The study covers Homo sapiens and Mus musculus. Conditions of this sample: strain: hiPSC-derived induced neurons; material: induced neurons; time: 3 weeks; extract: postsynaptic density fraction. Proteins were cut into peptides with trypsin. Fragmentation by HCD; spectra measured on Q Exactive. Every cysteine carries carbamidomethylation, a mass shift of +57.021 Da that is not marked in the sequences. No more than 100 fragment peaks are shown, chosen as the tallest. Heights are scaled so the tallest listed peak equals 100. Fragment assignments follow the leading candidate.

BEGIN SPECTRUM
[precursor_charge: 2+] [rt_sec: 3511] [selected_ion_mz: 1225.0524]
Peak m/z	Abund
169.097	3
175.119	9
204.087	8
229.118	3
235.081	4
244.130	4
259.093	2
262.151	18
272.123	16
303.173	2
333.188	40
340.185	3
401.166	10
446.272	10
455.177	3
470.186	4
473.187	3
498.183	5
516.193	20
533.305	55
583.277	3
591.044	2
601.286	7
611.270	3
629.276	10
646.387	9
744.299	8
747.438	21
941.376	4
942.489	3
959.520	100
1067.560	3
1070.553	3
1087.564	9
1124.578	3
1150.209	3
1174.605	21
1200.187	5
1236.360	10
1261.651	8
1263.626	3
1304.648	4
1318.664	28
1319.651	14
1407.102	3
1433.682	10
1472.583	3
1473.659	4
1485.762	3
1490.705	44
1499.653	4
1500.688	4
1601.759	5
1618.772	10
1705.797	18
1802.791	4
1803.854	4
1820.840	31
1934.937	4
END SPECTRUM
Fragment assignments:
- y1, 175.12
- y2, 262.15
- y3, 333.19
- y4, 446.27
- y5, 533.31
- y6, 646.39
- y7, 747.44
- y9, 959.52
- y10, 1087.56
- y11, 1174.61
- y13, 1318.66
- y14, 1433.68
- y15, 1490.71
- y16, 1618.77
- y17, 1705.80
- b3, 272.12
- b4, 401.17
- b5, 516.19
- b6, 629.28
- b7, 744.30
- y9-NH3, 942.49
- y10-NH3, 1070.55
- b5-H2O, 498.18
- b6-H2O, 611.27
- b9-H2O, 941.38
- b15-H2O, 1472.58
- a3, 244.13
- a6, 601.29
- int(VE), 229.12
- int(EDID), 473.19
Assignment: DGVEDIDSQGDGSSQPDTISIASR 0.99
Chemical formula: C97H157N29O45
Calculated mass: 2448.0888 Da
Precursor error: +0.6 ppm
Explained intensity: 77%
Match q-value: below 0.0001
Observed mass: 2448.090 Da